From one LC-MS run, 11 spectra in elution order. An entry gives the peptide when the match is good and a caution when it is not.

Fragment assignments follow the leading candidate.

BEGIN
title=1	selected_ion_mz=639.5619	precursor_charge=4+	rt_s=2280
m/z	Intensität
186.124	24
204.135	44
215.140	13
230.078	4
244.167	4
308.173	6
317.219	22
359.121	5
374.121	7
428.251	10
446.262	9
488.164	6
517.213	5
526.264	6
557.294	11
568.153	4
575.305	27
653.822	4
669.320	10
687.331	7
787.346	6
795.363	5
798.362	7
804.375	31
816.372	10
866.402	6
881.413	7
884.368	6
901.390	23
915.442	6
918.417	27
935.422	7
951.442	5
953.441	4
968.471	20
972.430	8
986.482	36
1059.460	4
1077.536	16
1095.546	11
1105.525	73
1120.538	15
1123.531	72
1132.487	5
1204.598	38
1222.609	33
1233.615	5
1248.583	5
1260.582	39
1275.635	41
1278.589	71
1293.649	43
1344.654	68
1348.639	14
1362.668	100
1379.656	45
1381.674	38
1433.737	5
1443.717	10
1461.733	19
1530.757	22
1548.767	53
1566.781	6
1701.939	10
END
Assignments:
204.135  y2
317.219  y3
446.262  y4
575.305  y5
804.375  y7
918.417  y8
428.251  b3
687.331  b6
816.372  b7
915.442  b8
986.482  b9
1123.531  b10
1222.609  b11
1293.649  b12
1566.781  b15
186.124  y2-H2O
557.294  y5-H2O
787.346  y7-NH3
901.390  y8-NH3
972.430  y9-NH3
1059.460  y10-NH3
669.320  b6-H2O
798.362  b7-H2O
968.471  b9-H2O
1105.525  b10-H2O
1204.598  b11-H2O
1275.635  b12-H2O
1362.668  b13-H2O
1461.733  b14-H2O
1548.767  b15-H2O
215.140  a2
1095.546  a10
230.078  internal ND
308.173  internal VAH
359.121  internal NDE
374.121  internal DEE
488.164  internal NDEE
Candidate: EIK[Carbamidomethyl]GSDEVAHVASVSANNDEEIGK (65%); anything else (35%)
Precursor neutral mass: 2554.218 Da

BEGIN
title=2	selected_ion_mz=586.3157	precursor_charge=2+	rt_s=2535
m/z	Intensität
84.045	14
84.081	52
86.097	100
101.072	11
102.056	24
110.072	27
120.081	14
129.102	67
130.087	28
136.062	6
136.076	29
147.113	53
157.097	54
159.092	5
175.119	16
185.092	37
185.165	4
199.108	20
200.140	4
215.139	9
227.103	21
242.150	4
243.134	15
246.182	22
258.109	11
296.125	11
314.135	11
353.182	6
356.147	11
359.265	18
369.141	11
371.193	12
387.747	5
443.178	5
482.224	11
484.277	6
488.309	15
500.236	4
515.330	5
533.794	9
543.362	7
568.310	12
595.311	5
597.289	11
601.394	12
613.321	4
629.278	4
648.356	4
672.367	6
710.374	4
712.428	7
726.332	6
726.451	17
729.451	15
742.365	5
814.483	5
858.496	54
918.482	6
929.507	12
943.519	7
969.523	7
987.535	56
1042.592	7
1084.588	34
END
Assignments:
147.113  y1
246.182  y2
359.265  y3
488.309  y4
601.394  y5
729.451  y6
858.496  y7
987.535  y8
1084.588  y9
185.092  b2
314.135  b3
443.178  b4
129.102  y1-H2O
130.087  y1-NH3
712.428  y6-NH3
969.523  y8-H2O
533.794  y9-H2O^2
296.125  b3-H2O
157.097  a2
199.108  internal PE-CO
215.139  internal LE-CO
227.103  internal PE
242.150  internal QL
243.134  internal LE
258.109  internal EQ
353.182  internal EQL-H2O
356.147  internal PEE
371.193  internal EQL
484.277  internal QLEL
500.236  internal EEQL
597.289  internal PEEQL
726.332  internal PEEQLE
84.045  immonium E-H2O
84.081  immonium K-NH3
86.097  immonium L/I
101.072  immonium Q
102.056  immonium E
Candidate: SPEEQLELVK (99%)
PTMs: none
Chemical formula: C51H86N12O19
Precursor neutral mass: 1170.617 Da

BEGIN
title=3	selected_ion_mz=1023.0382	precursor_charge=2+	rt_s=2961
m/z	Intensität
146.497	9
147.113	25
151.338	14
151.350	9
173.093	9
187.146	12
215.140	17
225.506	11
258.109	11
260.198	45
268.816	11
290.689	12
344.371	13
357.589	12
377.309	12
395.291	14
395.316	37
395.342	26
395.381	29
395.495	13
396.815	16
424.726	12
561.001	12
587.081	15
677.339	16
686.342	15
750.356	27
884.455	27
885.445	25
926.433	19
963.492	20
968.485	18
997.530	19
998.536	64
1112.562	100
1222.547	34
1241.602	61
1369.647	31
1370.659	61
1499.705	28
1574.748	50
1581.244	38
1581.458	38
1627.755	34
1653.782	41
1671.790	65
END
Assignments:
147.113  y1
260.198  y2
884.455  b7
997.530  b8
1112.562  b9
1241.602  b10
1369.647  b11
1653.782  b14-NH3
215.140  a2
998.536  b8 13C
1370.659  b11 13C
Candidate: IEELRENIDEQEATILK isolated at M+2 (65%); IEELRENIDEQ[Deamidated]EATILK isolated at M+1 (25%)
The 1 Da shift has two readings: isotope or deamidation.
Precursor neutral mass: 2044.062 Da (M+2 peak)

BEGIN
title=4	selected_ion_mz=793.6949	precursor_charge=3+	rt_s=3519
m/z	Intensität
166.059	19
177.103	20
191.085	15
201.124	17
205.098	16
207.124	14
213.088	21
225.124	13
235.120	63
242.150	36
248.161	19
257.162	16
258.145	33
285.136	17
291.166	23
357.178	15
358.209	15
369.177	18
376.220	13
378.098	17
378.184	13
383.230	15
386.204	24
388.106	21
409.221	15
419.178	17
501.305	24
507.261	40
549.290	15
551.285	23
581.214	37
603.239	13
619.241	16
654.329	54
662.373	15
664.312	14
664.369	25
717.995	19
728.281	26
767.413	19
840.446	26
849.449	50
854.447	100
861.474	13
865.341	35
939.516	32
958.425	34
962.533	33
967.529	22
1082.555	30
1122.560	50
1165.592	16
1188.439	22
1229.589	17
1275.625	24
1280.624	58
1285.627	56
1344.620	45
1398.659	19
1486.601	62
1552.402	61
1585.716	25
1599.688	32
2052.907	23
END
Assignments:
551.285  y4
664.369  y5
849.449  y7
962.533  y8
1122.560  y9
1285.627  y10
958.425  y15^2
2052.907  y16
257.162  y2-H2O
258.145  y2-NH3
386.204  y3-H2O
201.124  a2
581.214  internal PHC[Carbamidomethyl]AD
728.281  internal PHC[Carbamidomethyl]ADF
Candidate: LDPHC[Carbamidomethyl]ADFHYC[Carbamidomethyl]IGQLFEQK isolated at M+1 (90%)
PTMs: carbamidomethylation on C5 and carbamidomethylation on C11
Chemical formula: C106H152N28O31S2
Precursor neutral mass: 2378.063 Da (M+1 peak)

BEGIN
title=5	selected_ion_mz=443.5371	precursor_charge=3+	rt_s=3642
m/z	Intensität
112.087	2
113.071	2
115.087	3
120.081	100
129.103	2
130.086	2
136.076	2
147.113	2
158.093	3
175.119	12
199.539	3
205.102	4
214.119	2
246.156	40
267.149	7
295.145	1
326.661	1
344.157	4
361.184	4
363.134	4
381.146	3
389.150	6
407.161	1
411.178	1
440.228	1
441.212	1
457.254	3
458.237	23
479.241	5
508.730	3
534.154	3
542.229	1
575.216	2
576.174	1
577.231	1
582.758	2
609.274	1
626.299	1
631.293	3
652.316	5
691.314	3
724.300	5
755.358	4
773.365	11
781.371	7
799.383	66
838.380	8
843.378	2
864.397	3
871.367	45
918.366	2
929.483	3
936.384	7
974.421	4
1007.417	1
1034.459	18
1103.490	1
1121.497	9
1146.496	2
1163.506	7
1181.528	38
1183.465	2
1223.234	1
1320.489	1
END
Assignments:
175.119  y1
246.156  y2
361.184  y3
458.237  y4
411.178  y7^2
1034.459  y9
1181.528  y10
295.145  b2
871.367  b7
158.093  y1-NH3
344.157  y3-NH3
440.228  y4-H2O
441.212  y4-NH3
918.366  y8-NH3
508.730  y9-H2O^2
582.758  y10-NH3^2
267.149  a2
843.378  a7
214.119  internal VN
534.154  internal PD[Cation:Ca]PDA
112.087  immonium R-NH3
120.081  immonium F
Candidate: FFVNLPDPDAR with a calcium ion in place of two protons (+37.947 Da); the site is not settled (85%); anything else (15%)
Precursor neutral mass: 1327.589 Da

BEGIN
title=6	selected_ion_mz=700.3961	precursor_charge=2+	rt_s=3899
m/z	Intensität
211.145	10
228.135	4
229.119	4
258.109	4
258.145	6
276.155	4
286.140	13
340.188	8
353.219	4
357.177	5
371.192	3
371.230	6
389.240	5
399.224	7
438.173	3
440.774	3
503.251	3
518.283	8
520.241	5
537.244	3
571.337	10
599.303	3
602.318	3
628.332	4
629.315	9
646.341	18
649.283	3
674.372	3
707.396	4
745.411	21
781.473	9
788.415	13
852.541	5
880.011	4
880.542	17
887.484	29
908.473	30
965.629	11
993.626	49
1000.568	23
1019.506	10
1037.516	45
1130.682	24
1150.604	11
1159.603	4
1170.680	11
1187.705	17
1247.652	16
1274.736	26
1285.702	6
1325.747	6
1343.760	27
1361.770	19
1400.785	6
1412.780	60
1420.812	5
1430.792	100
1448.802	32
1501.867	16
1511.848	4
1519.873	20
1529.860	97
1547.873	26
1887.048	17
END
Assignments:
674.372  y6
788.415  y7
887.484  y8
1000.568  y9
1170.680  y11
1285.702  y12
229.119  b2
286.140  b3
399.224  b4
258.145  a3
371.230  a4
Candidate: IDGLIVNLEDGIK isolated at M+1 (90%)
PTMs: none
Chemical formula: C62H107N15O21
Precursor neutral mass: 1398.778 Da (M+1 peak)

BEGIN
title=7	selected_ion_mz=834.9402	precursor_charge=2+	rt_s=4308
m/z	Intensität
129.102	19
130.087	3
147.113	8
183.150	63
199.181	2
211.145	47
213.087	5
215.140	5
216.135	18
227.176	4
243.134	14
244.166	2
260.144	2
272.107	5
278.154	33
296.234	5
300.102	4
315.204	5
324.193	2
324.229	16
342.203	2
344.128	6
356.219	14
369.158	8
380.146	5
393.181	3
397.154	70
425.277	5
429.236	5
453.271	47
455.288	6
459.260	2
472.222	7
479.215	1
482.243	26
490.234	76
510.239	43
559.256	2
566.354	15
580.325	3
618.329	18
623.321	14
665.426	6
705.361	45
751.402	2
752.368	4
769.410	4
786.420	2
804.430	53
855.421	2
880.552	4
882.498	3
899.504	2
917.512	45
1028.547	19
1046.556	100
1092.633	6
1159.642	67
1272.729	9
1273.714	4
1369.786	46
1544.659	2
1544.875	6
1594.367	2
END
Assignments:
147.113  y1
278.154  y2
393.181  y3
490.234  y4
618.329  y5
705.361  y6
804.430  y7
917.512  y8
459.260  y8^2
1046.556  y9
1159.642  y10
580.325  y10^2
1272.729  y11
1369.786  y12
300.102  b3
397.154  b4
510.239  b5
623.321  b6
752.368  b7
129.102  y1-H2O
130.087  y1-NH3
260.144  y2-H2O
472.222  y4-H2O
786.420  y7-H2O
899.504  y8-H2O
1028.547  y9-H2O
272.107  a3
369.158  a4
482.243  a5
183.150  internal PL-CO
199.181  internal LI-CO
211.145  internal PL
213.087  internal PD
215.140  internal IE-CO
216.135  internal SK
227.176  internal LI
243.134  internal IE
315.204  internal VSK
324.193  internal EIV-H2O
324.229  internal PLI
342.203  internal EIV
344.128  internal PDM
356.219  internal LIE
429.236  internal EIVS
453.271  internal PLIE
455.288  internal IEIV
566.354  internal PLIEI
665.426  internal PLIEIV
Candidate: C[Pyro-carbamidomethyl]GVPLIEIVSKPDMK (70%); anything else (30%)
Precursor neutral mass: 1667.866 Da

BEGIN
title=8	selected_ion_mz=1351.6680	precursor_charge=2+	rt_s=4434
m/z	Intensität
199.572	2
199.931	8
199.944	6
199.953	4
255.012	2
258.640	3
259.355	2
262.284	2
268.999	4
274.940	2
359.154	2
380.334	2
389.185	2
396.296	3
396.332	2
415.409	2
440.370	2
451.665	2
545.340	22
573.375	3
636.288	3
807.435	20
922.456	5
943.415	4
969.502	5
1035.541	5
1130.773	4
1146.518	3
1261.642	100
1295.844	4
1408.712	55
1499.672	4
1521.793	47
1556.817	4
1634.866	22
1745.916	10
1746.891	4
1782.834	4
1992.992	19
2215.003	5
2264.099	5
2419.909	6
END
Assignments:
545.340  y4
807.435  y6
922.456  y7
1035.541  y8
1261.642  y10
1408.712  y11
1521.793  y12
1634.866  y13
1745.916  y14-NH3
359.154  internal TEQ
389.185  internal MGVT
Candidate: GNYSMGVTEQIIFPEIDFDKIER isolated at M+1 (90%)
PTMs: none
Chemical formula: C121H185N29O39S
Precursor neutral mass: 2701.321 Da (M+1 peak)

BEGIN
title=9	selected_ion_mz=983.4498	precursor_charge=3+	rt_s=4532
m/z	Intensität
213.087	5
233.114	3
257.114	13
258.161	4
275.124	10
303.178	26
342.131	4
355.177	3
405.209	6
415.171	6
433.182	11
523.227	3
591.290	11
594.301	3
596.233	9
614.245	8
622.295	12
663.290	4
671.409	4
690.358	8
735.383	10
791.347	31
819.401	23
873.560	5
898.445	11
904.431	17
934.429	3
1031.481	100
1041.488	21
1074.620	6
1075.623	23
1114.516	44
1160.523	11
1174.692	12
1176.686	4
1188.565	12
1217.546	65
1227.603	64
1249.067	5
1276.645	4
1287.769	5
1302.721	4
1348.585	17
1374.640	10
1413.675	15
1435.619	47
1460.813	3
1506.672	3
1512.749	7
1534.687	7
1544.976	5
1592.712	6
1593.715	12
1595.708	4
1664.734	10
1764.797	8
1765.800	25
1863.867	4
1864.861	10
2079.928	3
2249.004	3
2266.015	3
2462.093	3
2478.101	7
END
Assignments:
405.209  y3
591.290  y4
690.358  y5
819.401  y6
934.429  y7
1031.481  y8
1160.523  y9
1217.546  y10
1348.585  y11
1435.619  y12
1534.687  y13
523.227  b6
622.295  b7
735.383  b8
898.445  b9
1114.516  b11
1227.603  b12
1413.675  b13
1512.749  b14
594.301  a7
213.087  internal PD
342.131  internal EPD
Candidate: GAEGAHVLYTDIWVSMGEPDEVWTER isolated at M+1 (90%)
PTMs: none
Chemical formula: C131H191N33O43S
Precursor neutral mass: 2947.328 Da (M+1 peak)

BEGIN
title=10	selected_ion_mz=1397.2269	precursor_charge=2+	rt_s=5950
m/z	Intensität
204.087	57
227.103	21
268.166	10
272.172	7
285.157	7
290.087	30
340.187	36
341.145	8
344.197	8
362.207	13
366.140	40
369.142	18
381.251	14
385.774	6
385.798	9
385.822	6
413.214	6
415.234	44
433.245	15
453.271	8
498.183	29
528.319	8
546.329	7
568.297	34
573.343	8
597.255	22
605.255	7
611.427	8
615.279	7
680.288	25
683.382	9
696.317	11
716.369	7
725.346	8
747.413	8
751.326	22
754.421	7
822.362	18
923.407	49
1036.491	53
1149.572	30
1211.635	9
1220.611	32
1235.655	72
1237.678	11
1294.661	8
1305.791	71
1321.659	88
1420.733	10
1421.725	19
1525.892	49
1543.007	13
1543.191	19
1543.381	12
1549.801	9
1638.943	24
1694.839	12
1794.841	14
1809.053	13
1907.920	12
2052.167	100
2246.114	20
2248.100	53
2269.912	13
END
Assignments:
680.288  y5
751.326  y6
822.362  y7
923.407  y8
1036.491  y9
1149.572  y10
1220.611  y11
1321.659  y12
1420.733  y13
1794.841  y16
1907.920  y17
546.329  b5
381.251  b4-H2O
528.319  b5-H2O
754.421  b7-H2O
340.187  internal PEI
344.197  internal ITF-H2O
362.207  internal ITF
433.245  internal AITF
453.271  internal PEIL
568.297  internal PEILD
1421.725  y13 13C
Candidate: LAITFPEILDMQVTAIITAAC[Carbamidomethyl]NMQK isolated at M+1 (98%)
PTMs: carbamidomethylation on C21
Chemical formula: C123H206N30O37S3
Precursor neutral mass: 2792.439 Da (M+1 peak)

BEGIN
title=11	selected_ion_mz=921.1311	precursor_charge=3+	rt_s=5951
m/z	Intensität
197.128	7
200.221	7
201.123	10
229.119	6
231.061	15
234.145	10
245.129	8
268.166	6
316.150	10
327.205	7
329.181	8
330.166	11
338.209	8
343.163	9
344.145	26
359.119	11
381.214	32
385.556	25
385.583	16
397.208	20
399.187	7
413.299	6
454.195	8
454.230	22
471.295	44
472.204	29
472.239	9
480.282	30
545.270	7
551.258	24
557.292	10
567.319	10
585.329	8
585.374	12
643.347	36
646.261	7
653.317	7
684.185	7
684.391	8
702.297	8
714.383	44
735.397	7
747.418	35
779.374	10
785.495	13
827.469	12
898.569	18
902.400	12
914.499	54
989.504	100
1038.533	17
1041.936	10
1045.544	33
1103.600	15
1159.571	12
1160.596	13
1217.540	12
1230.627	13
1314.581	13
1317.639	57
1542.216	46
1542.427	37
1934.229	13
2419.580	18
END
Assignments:
234.145  y2
381.214  y3
480.282  y4
643.347  y5
714.383  y6
827.469  y7
914.499  y8
1045.544  y9
1159.571  y10
1230.627  y11
1317.639  y12
231.061  b2
344.145  b3
472.204  b5
902.400  b9
1217.540  b12
454.195  b5-H2O
316.150  a3
330.166  internal IDT
Candidate: DDIAGIDTTVTDLISANMSLAYVFSK isolated at M+1 (99%)
PTMs: none
Chemical formula: C121H194N28O43S
Precursor neutral mass: 2760.371 Da (M+1 peak)

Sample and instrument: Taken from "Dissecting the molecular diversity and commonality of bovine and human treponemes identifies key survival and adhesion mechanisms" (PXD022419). Recorded for this sample: organism: Treponema phagedenis; material: cell pellet. The enzyme used for digestion was trypsin. Measured on Q Exactive.